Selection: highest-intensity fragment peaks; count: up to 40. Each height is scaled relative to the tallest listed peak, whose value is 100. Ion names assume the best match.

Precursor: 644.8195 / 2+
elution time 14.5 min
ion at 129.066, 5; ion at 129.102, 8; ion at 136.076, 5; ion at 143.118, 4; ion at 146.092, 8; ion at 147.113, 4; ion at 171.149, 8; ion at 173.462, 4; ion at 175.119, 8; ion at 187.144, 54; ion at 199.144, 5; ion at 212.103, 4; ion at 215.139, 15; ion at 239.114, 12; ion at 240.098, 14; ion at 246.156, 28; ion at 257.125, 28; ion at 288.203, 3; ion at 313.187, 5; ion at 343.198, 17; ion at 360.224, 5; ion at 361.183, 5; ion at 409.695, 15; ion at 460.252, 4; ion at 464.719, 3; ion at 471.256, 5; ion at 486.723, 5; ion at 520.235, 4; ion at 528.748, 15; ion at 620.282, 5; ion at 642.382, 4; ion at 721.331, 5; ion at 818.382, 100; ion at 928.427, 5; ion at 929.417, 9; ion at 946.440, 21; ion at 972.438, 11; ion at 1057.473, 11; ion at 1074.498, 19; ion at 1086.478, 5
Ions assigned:
m/z 175.119: y1 +R
m/z 246.156: y2 +A
m/z 361.183: y3 +D
m/z 460.252: y4 +V
m/z 620.282: y5 +C[Carbamidomethyl]
m/z 721.331: y6 +T
m/z 818.382: y7 +P
m/z 409.695: y7^2
m/z 946.440: y8 +Q
m/z 1074.498: y9 +Q
m/z 215.139: b2 +TI
m/z 343.198: b3 +Q
m/z 471.256: b4 +Q
m/z 928.427: y8-H2O
m/z 929.417: y8-NH3
m/z 464.719: y8-H2O^2
m/z 1057.473: y9-NH3
m/z 528.748: y9-H2O^2
m/z 187.144: a2
m/z 257.125: internal QQ
Hits:
#1 TIQQPTC[Carbamidomethyl]VDAR (prob. 99%)
Modified residues: carbamidomethylation on C7 | Intensity explained: 75% | Backbone bonds with an ion: 9 of 10 | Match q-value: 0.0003 | Stretches of unproven order: T1-I2

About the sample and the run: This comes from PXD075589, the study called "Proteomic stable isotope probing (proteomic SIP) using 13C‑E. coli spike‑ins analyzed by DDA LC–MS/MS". Benchmarking of proteomic stable isotope probing: peptides from E. coli grown with defined 13C enrichment (2%, 5%, 50%) were spiked into mouse fecal microbiome peptides at 10:1 or 100:1 ratios, in triplicate. The aim was to assess detection and atom% quantification of labeled peptides in a complex community background. Recorded for this sample: organism: mouse gut microbiome with Escherichia coli spike-in; material: feces peptides spiked with E. coli peptides; treatment: 13C-labeled E. coli peptide spike-in; dose: 2 atom% 13C. Digestion of the proteins employed trypsin. The spectra come from Orbitrap Fusion, and fragmentation was by HCD.